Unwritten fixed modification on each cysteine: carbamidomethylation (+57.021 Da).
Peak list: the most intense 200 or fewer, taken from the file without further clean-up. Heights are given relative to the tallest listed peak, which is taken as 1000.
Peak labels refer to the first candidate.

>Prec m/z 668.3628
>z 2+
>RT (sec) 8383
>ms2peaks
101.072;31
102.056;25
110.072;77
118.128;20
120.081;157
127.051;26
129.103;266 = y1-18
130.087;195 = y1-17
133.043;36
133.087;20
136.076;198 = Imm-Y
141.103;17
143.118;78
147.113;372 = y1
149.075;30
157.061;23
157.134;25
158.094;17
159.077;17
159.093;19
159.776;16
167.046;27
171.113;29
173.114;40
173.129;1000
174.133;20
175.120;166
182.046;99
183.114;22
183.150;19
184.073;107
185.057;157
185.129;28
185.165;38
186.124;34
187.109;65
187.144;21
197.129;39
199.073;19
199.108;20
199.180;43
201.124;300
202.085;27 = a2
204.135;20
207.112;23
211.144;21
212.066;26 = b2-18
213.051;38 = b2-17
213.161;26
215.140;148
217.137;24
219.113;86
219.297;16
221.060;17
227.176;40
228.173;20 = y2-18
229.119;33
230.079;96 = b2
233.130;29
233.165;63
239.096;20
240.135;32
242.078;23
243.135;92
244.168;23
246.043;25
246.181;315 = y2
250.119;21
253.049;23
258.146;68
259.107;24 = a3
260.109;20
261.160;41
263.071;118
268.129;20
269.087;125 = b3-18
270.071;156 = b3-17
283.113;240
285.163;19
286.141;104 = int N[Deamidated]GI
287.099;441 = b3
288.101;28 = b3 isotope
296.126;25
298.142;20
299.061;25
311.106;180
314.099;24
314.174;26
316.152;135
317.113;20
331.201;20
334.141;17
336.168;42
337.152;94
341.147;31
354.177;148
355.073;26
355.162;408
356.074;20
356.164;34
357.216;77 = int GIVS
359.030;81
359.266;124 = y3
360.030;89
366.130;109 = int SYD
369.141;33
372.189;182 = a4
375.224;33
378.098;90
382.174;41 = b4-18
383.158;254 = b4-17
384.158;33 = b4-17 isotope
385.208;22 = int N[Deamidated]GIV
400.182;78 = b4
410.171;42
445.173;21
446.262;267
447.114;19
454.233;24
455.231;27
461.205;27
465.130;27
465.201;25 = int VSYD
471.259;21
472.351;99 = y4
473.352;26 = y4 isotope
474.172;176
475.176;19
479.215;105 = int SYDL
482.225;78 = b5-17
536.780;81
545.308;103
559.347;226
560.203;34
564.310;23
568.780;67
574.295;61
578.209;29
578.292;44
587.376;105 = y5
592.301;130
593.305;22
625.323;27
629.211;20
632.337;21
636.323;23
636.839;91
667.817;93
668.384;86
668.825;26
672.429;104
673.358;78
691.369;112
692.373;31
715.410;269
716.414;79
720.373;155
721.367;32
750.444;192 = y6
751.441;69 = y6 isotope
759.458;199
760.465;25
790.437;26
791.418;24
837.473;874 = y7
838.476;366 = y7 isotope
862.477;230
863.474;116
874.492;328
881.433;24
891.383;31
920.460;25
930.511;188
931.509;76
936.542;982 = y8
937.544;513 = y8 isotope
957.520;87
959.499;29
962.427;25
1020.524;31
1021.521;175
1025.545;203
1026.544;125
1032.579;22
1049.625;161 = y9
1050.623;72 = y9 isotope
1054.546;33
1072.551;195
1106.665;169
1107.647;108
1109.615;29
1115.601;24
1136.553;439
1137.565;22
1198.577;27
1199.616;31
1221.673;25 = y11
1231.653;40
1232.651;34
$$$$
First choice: NN[Deamidated]GIVSYDLLVK
Confidence: firm
Formula: C60H98N14O20
Theoretical neutral mass: 1334.7082 Da
Precursor error: +2.1 ppm
From protein: Mitochondrial ribonuclease P catalytic subunit (PRORP, O15091)
Protein's organism: Homo sapiens
Residues the ladder does not order: none

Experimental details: In terms of species, the sample is from Homo sapiens. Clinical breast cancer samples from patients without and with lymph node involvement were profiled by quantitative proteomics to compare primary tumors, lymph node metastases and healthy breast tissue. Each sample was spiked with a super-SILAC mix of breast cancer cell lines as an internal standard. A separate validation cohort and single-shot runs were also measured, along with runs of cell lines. Sample details: strain: MCF7; material: cell line. Proteins were digested with trypsin. Fragmentation technique: HCD.